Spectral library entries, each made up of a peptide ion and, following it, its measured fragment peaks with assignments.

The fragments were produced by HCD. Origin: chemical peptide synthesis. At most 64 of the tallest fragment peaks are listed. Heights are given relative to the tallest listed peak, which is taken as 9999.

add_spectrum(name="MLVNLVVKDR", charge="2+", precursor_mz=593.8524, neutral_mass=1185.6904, peak_list=[(104.053,207,"immonium M"),(129.102,436),(147.113,209),(172.116,400),(175.119,2492,"y1"),(213.160,168,"int. LV"),(214.119,452,"int. VN"),(217.137,6417,"a2"),(228.135,173,"int. NL"),(243.134,191),(245.132,8907,"b2"),(290.146,990,"y2"),(299.178,226),(327.202,819,"int. LVN"),(344.200,2321,"b3"),(359.177,297),(365.235,298,"y6(2+)"),(418.241,1745,"y3"),(422.256,2350,"y7(2+)"),(426.271,190,"int. VNLV"),(430.250,188,"a4"),(440.290,283,"int. LVNL"),(441.218,171,"b4-NH3"),(458.244,1450,"b4"),(463.278,491,"y8-NH3(2+)"),(471.790,9999,"y8(2+)"),(472.258,582),(498.257,190),(498.757,638),(517.310,4337,"y4"),(526.307,275),(528.333,3437,"y9(2+)"),(533.325,187),(533.822,342),(535.806,171),(539.357,173),(540.327,275),(543.333,868,"a5"),(554.300,742,"b5-NH3"),(557.311,201),(565.828,292),(566.317,328),(571.326,2028,"b5"),(576.340,223),(584.794,173),(584.851,1121,"p-H2O(2+)"),(585.342,3892,"p-NH3(2+)"),(616.378,7165,"y5"),(625.372,187),(632.374,410),(642.397,282,"a6"),(653.372,478,"b6-NH3"),(670.396,1038,"b6"),(729.462,2577,"y6"),(763.373,224),(769.461,396,"b7"),(826.480,968,"y7-NH3"),(832.488,230),(843.506,6401,"y7"),(925.550,819,"y8-NH3"),(942.573,5031,"y8"),(1012.588,1225,"b9"),(1038.631,203,"y9-NH3"),(1055.661,509,"y9")])
P(correct): 99%

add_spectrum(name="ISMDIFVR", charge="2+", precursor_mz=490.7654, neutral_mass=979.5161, peak_list=[(104.053,364,"immonium M"),(120.081,116,"immonium F"),(147.113,113),(173.128,2610,"a2"),(175.119,707,"y1"),(183.113,174,"b2-H2O"),(191.085,251,"int. SM-CO"),(199.180,1285),(201.123,3755,"b2"),(219.080,222,"int. SM"),(227.175,786),(229.118,111,"int. DI"),(243.134,217),(244.166,125),(247.074,280,"int. MD"),(254.149,178),(269.131,109),(274.187,308,"y2"),(282.146,142),(288.203,213),(314.153,572,"b3-H2O"),(334.106,308,"int. SMD"),(343.206,113),(360.158,103,"int. MDI"),(390.707,837,"y6(2+)"),(419.195,106,"a4"),(421.256,1670,"y3"),(434.221,182,"y7(2+)"),(434.767,145),(435.272,228),(436.274,325),(440.199,115),(447.190,721,"b4"),(480.248,103),(481.254,4912),(527.221,113),(532.280,165,"a5"),(534.340,2093,"y4"),(550.298,271),(551.301,550),(560.274,129,"b5"),(606.324,260),(649.367,4104,"y5"),(662.335,171),(663.336,226),(679.342,125),(680.343,354),(681.346,511),(753.393,1987),(755.388,163),(780.407,7875,"y6"),(794.430,238),(849.428,644,"y7-H2O"),(851.451,209),(866.475,370),(867.439,9999,"y7"),(877.423,423)])
P(correct): 99%

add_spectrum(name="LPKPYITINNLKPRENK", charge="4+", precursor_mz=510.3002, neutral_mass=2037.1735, peak_list=[(120.081,1330),(129.103,2150,"y1-H2O"),(136.075,682,"immonium Y"),(185.164,1761),(199.180,659),(211.144,755,"b2"),(213.160,992),(226.155,1790),(227.175,647),(235.144,677),(342.726,3042),(391.703,1202),(396.710,1284),(442.917,1212,"y11(3+)"),(443.261,1085),(457.250,848),(471.920,2377),(472.256,2482),(482.031,1735,"y16(4+)"),(482.288,2231),(486.272,4281,"int. PKPY"),(488.268,716),(490.251,771),(499.790,876,"y8(2+)"),(500.745,643),(501.263,2067),(501.756,1319),(503.958,2437),(504.288,2834),(504.616,2605),(505.263,749),(505.512,859),(505.802,1716,"p-H2O(4+)"),(506.053,2955,"p-H2O(4+) iso1"),(547.810,677,"y9-H2O(2+)"),(548.301,820,"y9-NH3(2+)"),(556.813,3514,"y9(2+)"),(559.317,1072),(567.319,1200,"y14(3+)"),(567.656,1448,"y14(3+) iso1"),(593.331,876),(599.354,971,"b5"),(610.025,1423,"y15(3+)"),(610.352,1306),(613.355,2249,"y10(2+)"),(615.859,687),(642.372,9999,"y16(3+)"),(643.360,864,"y5"),(650.369,1794),(652.374,2366),(658.370,7394),(659.854,764),(663.878,6650,"y11(2+)"),(680.375,1973),(707.384,973),(707.882,1617),(708.373,719),(708.914,1075),(714.912,1270),(715.400,967),(719.363,684),(743.395,867),(756.407,864),(850.479,4067,"y14(2+)")])
P(correct): 99%

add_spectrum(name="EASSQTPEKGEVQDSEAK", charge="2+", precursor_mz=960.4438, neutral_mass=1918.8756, peak_list=[(129.102,1531,"y1-H2O"),(130.086,836,"y1-NH3"),(147.112,1190,"y1"),(200.139,787,"y2-H2O"),(201.086,924,"b2"),(207.865,592),(208.316,557),(216.098,1061,"int. SQ"),(218.150,2890,"y2"),(226.117,1653),(227.101,999,"int. PE"),(270.108,896,"b3-H2O"),(272.123,654),(285.119,749),(288.118,774,"b3"),(329.184,565,"y3-H2O"),(339.129,755),(347.194,576,"y3"),(355.196,1451,"int. PEK"),(357.140,803,"b4-H2O"),(374.166,593,"int. ASSQ"),(384.191,618),(402.198,3657),(404.180,592),(434.223,1927,"y4"),(489.229,1459),(495.235,595),(540.244,582),(541.246,778),(545.768,715,"y10(2+)"),(549.249,774,"y5"),(558.258,640),(586.246,1313,"b6-H2O"),(604.266,893),(640.328,1266,"int. PEKGEV"),(657.326,673),(658.815,1661,"y12(2+)"),(677.313,1510,"y6"),(706.506,568),(709.341,1021,"y13(2+)"),(768.381,803),(776.375,1059,"y7"),(860.413,835,"y16(2+)"),(869.426,592),(883.240,635),(883.427,1476),(895.925,706,"y17(2+)"),(942.428,1399),(945.435,584),(951.433,3044,"p-H2O(2+)"),(962.439,3293,"y9"),(1090.532,1318,"y10"),(1099.483,944),(1129.991,616),(1170.524,1111),(1219.583,747,"y11"),(1298.623,813,"y12-H2O"),(1316.628,9999,"y12"),(1317.616,639),(1345.805,589),(1373.649,703),(1417.676,2099,"y13"),(1445.397,554),(1900.391,623)])
P(correct): 99%

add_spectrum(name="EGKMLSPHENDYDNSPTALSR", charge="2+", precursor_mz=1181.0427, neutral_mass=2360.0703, peak_list=[(101.882,451),(101.964,390),(105.214,432),(106.677,434),(108.661,368),(109.860,410),(118.009,514),(119.023,501),(129.428,481),(129.729,617),(178.223,1955),(242.945,981),(260.022,1136),(390.519,1041),(391.982,1071),(412.916,1004),(446.207,1252,"b4"),(474.876,1036),(486.320,1073),(503.107,950),(515.839,1007),(559.289,1582,"b5"),(628.314,1246,"b6-H2O"),(646.320,2359,"b6"),(654.756,1212),(713.312,1083),(738.531,1180),(756.808,1312),(809.861,1371,"y14(2+)"),(845.449,2948,"y8"),(858.884,1106),(898.664,1373),(958.431,1202,"y17(2+)"),(1009.469,1345,"b9"),(1023.956,1206,"y18(2+)"),(1024.454,1943,"y18(2+) iso1"),(1065.061,1103),(1099.496,1017),(1116.520,1654,"y20(2+)"),(1117.006,1707),(1123.536,2765,"b10"),(1124.525,1271),(1163.512,2132),(1172.050,9999,"p-H2O(2+)"),(1225.687,1097),(1238.551,1909,"b11"),(1286.794,1086),(1352.597,2659,"y12"),(1369.829,1228),(1481.654,1701,"y13"),(1516.658,1388,"b13"),(1527.469,1096),(1617.419,1130),(1692.165,1153),(1697.579,1119),(1715.734,4214,"y15"),(1743.998,1049),(1803.780,2134),(1854.618,997)])
P(correct): 99%

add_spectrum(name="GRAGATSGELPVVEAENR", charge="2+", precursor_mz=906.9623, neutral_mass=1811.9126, peak_list=[(112.086,1712,"immonium R-NH3"),(115.086,1430),(129.102,2313),(136.075,948),(147.112,890),(155.081,1272,"int. AT-H2O"),(158.092,2159,"y1-NH3"),(169.134,2035,"int. PV-CO"),(173.091,829,"int. AT"),(175.119,5693,"y1"),(197.102,5984,"b2-NH3"),(197.127,2659,"int. PV"),(201.086,1130,"int. EA"),(212.101,986,"int. GAT-H2O"),(214.129,2328,"b2"),(229.118,1102,"int. VE"),(230.114,731,"int. GAT"),(251.112,800),(254.122,1176),(255.108,1728),(268.139,1618,"b3-NH3"),(272.134,4637,"y2-NH3"),(289.161,8526,"y2"),(296.196,1851,"int. PVV"),(300.156,1370,"int. GEL"),(325.159,1462,"b4-NH3"),(366.138,989),(368.202,1033),(396.196,1109,"b5-NH3"),(425.241,2060,"int. PVVE"),(472.214,1010,"y4-NH3"),(489.240,6591,"y4"),(496.273,1224,"int. PVVEA"),(499.257,2774,"b11(2+)"),(618.284,1472,"y5"),(625.321,766,"int. PVVEAE"),(717.351,1609,"y6"),(759.377,3883,"a9"),(787.369,9802,"b9"),(816.420,830,"y7"),(872.456,3431,"a10"),(882.441,744,"b10-H2O"),(884.947,1779),(889.443,1278),(896.440,990,"y8-NH3"),(897.951,2307,"p-H2O(2+)"),(900.453,6485,"b10"),(913.472,9999,"y8"),(1026.559,3975,"y9"),(1068.579,3924,"a12"),(1096.578,3865,"b12"),(1155.612,963,"y10"),(1167.656,2190),(1195.632,1830,"b13"),(1212.613,3729,"y11"),(1296.694,2679,"a14"),(1299.656,3613,"y12"),(1324.676,2744,"b14"),(1400.716,2480,"y13"),(1496.757,2407),(1524.762,2090,"b16"),(1528.771,990,"y15"),(1599.810,1950,"y16"),(1656.818,860)])
P(correct): 99%